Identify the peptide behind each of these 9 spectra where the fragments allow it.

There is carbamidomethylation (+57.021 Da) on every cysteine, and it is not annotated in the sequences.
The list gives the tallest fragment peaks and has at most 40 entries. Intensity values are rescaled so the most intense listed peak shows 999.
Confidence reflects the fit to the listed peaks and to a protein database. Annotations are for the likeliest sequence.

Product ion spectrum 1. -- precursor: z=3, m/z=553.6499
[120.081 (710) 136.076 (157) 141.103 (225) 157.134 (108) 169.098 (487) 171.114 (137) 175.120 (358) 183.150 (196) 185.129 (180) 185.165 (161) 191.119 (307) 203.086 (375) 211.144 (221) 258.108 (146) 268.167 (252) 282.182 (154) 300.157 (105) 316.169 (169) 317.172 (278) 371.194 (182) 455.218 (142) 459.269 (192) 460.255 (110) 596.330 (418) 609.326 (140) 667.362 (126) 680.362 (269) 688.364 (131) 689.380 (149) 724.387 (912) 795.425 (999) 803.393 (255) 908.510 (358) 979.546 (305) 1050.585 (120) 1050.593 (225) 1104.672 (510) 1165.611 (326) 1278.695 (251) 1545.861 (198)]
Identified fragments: 795.425 is y8 | 724.387 is y7 | 169.098 is int PA | 596.330 is y5 | 908.510 is y9 | 175.120 is y1 | 1165.611 is y12 | 979.546 is y10 | 268.167 is int PAV | 1278.695 is y13 | 141.103 is int PA-CO | 211.144 is b2 | 1545.861 is y16 | 183.150 is a2 | 459.269 is y4 | 371.194 is int LDAA | 185.129 is int AL | 282.182 is b3 | 689.380 is y14++ | 258.108 is int DAA | 171.114 is int AV | 667.362 is y6 | 1050.585 is y11 | 157.134 is int AL-CO | 300.157 is int LDA
Peptide matches:
#1 LPAVLDAALAGAHGVQR, confident, 99%
Modifications: none; Molecular formula: C73H123N23O21; Matched intensity: 64%; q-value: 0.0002

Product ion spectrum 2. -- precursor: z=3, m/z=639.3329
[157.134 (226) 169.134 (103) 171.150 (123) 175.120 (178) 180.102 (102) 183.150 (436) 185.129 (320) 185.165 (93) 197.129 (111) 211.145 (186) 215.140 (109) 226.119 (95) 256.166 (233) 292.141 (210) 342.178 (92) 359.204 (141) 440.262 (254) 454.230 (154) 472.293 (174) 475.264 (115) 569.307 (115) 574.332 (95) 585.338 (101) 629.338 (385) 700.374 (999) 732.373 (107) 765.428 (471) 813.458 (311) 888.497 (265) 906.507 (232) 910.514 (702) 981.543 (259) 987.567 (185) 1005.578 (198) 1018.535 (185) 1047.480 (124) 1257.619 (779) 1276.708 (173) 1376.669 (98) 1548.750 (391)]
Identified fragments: 765.428 is y7 | 440.262 is y4 | 175.120 is y1 | 569.307 is y5 | 215.140 is a2
Peptide matches:
#1 ELPQIDPATGEPVEPAPR, tentative, 60%

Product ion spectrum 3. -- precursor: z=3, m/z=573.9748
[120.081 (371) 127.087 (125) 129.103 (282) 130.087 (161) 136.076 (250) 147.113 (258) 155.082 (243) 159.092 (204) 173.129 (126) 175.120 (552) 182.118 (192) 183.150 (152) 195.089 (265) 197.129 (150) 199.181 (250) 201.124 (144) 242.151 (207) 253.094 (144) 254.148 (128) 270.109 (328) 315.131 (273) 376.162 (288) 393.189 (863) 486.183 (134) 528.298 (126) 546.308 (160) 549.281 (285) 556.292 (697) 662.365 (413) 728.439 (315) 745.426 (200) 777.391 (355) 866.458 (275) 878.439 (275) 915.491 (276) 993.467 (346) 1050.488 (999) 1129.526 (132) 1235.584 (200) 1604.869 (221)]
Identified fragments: 129.103 is y1-H2O | 866.458 is y7 | 147.113 is y1 | 199.181 is a2 | 159.092 is Imm-W | 1235.584 is y10-NH3 | 130.087 is y1-NH3
Peptide matches:
#1 LLQIQEEPEHGLWK, tentative, 60%

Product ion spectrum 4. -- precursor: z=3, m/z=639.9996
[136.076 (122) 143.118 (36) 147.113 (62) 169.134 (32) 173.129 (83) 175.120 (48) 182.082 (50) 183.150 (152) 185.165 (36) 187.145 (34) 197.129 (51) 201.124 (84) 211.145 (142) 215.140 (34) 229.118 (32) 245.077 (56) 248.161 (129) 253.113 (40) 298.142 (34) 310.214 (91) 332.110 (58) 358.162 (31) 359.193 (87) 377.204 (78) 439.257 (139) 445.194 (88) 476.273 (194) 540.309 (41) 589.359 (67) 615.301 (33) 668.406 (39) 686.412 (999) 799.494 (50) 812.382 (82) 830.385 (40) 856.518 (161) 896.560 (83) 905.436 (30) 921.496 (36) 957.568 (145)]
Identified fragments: 686.412 is y6 | 476.273 is y4 | 856.518 is y8 | 183.150 is int LP-CO | 957.568 is y9 | 211.145 is int LP | 439.257 is int PIVE | 248.161 is y2 | 310.214 is int PIV | 445.194 is b4 | 359.193 is y3-H2O | 201.124 is b2 | 173.129 is a2 | 812.382 is b9-H2O | 377.204 is y3 | 589.359 is y5 | 147.113 is y1 | 332.110 is int SDE | 245.077 is int DE | 799.494 is y7 | 540.309 is int PIVET | 830.385 is b9 | 668.406 is y6-H2O | 298.142 is b3-H2O | 615.301 is b6 | 229.118 is int VE | 358.162 is int DEL
Peptide matches:
#1 LSDELGAGSMTGLPIVETK, confident, 99%
Modifications: none; Molecular formula: C82H140N20O30S; Matched intensity: 84%; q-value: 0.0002

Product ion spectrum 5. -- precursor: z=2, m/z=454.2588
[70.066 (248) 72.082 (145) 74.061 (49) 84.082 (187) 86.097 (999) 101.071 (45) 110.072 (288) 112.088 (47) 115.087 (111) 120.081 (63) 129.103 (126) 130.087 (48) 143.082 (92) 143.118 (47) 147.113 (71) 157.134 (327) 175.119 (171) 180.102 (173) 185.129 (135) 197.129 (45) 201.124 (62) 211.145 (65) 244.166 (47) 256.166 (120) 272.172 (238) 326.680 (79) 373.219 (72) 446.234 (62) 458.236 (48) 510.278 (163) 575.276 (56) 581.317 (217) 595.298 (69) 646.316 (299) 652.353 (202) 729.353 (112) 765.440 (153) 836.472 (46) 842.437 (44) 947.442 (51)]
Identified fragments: 86.097 is Imm-L/I | 157.134 is int AL-CO | 110.072 is Imm-H | 70.066 is Imm-P | 272.172 is y2 | 581.317 is y5 | 652.353 is y6 | 175.119 is y1 | 510.278 is y4 | 765.440 is y7 | 185.129 is int AL | 256.166 is b3 | 115.087 is a2 | 143.082 is b2 | 326.680 is y6++ | 373.219 is y3 | 74.061 is Imm-T | 112.088 is Imm-R-NH3 | 836.472 is y8
Peptide matches:
#1 AALAAHTPR, confident, 99%
Modifications: none; Molecular formula: C39H66N14O11; Matched intensity: 67%; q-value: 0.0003

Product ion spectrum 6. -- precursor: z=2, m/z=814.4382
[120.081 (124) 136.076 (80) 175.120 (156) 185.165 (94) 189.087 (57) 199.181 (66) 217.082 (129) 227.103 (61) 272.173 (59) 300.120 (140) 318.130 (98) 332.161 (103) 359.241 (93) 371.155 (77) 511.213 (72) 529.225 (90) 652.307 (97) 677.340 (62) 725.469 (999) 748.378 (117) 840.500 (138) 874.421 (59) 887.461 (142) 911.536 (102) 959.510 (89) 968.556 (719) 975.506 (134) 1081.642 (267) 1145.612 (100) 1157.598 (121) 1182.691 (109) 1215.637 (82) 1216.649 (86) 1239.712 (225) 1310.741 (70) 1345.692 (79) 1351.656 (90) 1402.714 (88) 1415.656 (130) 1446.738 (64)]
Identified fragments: 725.469 is y7 | 968.556 is y10 | 1081.642 is y11 | 1239.712 is y13 | 175.120 is y1 | 300.120 is b3-H2O | 840.500 is y8 | 217.082 is b2 | 1182.691 is y12 | 911.536 is y9 | 318.130 is b3 | 359.241 is y3 | 529.225 is b6-H2O | 371.155 is b4-H2O | 1310.741 is y14 | 189.087 is a2
Peptide matches:
#1 SETAGTLGADPLGVLAR, confident, 99%
Modifications: none; Molecular formula: C69H118N20O25; Matched intensity: 61%; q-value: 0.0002

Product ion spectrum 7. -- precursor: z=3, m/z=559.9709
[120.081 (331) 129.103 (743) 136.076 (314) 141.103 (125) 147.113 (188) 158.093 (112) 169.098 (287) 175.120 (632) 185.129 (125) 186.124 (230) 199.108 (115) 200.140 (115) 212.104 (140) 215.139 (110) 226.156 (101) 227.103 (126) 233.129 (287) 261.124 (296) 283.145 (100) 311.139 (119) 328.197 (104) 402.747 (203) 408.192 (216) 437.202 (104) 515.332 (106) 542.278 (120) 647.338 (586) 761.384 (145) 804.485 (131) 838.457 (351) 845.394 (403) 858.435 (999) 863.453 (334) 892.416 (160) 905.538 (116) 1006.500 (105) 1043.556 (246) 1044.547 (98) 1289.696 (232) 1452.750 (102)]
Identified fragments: 858.435 is y7 | 175.120 is y1 | 647.338 is y5 | 120.081 is Imm-F | 136.076 is Imm-Y | 261.124 is int PY | 233.129 is int PY-CO | 1043.556 is y9 | 1289.696 is y11 | 186.124 is int GK | 408.192 is int PYF | 761.384 is y6 | 212.104 is int PN | 311.139 is int YF | 158.093 is y1-NH3 | 437.202 is y3 | 1452.750 is y12 | 226.156 is b2 | 283.145 is int YF-CO
Peptide matches:
#1 KPYFVGKPNPLMMR, confident, 99%
Modifications: none; Molecular formula: C78H124N20O17S2; Matched intensity: 56%; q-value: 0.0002

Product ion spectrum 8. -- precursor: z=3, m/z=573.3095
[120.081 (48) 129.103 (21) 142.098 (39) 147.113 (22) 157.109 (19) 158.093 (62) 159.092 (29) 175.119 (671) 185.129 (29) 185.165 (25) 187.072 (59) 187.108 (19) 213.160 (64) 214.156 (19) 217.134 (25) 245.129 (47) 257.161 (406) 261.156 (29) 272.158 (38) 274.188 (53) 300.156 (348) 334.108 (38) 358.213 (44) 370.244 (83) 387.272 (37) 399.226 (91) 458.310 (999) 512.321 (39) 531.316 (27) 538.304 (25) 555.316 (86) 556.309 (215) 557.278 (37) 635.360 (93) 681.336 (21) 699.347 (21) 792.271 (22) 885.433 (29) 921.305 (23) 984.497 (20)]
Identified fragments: 635.360 is y5 | 120.081 is Imm-F | 885.433 is b7 | 159.092 is Imm-W | 538.304 is y4 | 147.113 is y1 | 681.336 is b6-H2O | 129.103 is y1-H2O | 699.347 is b6 | 984.497 is b8 | 187.108 is a2
Peptide matches:
#1 DVIHSFWVVPFLMK, fairly confident, 90%
Modifications: none; Molecular formula: C85H124N18O18S; Matched intensity: 9%; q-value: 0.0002

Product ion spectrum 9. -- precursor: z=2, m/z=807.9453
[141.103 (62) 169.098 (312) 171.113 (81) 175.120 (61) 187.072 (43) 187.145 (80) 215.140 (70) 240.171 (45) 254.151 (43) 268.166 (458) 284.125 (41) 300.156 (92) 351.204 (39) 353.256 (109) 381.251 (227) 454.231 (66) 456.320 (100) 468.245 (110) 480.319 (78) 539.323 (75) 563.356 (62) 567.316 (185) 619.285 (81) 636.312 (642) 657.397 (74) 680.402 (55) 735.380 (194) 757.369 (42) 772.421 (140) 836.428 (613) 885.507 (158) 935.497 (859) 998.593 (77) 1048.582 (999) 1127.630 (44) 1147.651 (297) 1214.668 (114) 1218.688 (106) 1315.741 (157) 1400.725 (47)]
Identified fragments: 1048.582 is y10 | 935.497 is y9 | 636.312 is y6 | 836.428 is y8 | 268.166 is int PAV | 169.098 is int PA | 1147.651 is y11 | 381.251 is int PAVI | 735.380 is y7 | 567.316 is b6 | 1315.741 is y13 | 468.245 is b5 | 1218.688 is y12 | 300.156 is b3 | 619.285 is y6-NH3 | 171.113 is b2 | 480.319 is int PAVIV | 539.323 is a6 | 141.103 is int PA-CO | 175.120 is y1 | 680.402 is b7 | 187.072 is int GE | 254.151 is int VPG | 284.125 is int GEP
Peptide matches:
#1 LGEPAVIVTVPGSGYR, confident, 99%
Modifications: none; Molecular formula: C73H119N19O22; Matched intensity: 82%; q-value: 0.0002

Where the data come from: The sample was obtained from Streptomyces rimosus subsp. rimosus. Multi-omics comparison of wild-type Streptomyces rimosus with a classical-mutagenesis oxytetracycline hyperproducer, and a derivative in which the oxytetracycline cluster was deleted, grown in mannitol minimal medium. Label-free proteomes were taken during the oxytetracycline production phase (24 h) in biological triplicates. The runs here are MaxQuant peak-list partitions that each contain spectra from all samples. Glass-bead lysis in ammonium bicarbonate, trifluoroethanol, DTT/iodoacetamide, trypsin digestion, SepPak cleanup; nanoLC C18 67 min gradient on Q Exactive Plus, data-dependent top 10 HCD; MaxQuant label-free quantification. Proteins were cut into peptides with trypsin. Fragment peaks have been charge-reduced to 1+ wherever their charge could be determined.